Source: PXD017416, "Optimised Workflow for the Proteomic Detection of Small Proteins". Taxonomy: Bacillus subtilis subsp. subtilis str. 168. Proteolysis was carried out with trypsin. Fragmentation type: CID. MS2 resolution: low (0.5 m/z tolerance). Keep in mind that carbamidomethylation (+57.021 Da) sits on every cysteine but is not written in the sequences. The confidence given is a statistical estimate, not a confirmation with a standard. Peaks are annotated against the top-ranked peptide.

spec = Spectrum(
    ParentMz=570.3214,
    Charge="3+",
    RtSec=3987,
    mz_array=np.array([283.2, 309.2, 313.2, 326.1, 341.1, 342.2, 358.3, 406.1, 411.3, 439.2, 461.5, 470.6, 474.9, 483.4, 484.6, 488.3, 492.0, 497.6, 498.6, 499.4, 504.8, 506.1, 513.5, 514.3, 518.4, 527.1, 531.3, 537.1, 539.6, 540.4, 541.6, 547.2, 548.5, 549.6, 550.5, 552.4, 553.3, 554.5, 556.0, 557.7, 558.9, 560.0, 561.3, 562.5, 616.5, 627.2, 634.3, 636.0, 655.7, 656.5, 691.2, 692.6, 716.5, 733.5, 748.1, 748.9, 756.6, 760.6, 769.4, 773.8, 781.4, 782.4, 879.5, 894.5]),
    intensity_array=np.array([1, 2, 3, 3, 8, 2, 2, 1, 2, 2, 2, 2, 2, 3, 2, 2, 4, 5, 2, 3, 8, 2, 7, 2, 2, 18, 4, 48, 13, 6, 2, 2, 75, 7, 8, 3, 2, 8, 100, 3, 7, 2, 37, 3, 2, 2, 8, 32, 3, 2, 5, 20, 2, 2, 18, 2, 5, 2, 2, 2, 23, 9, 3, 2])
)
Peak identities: 527.1 = y5, 554.5 = y10 2+, 636.0 = y11 2+, 692.6 = y12 2+, 756.6 = y13 2+, 537.1 = y14 3+, 326.1 = b3
Likeliest peptide: [Carbamyl]-GPQIYVSRTHPGLLK (likely, 75%); alternatively other (unlikely, 25%)
Measured neutral mass: 1707.942 Da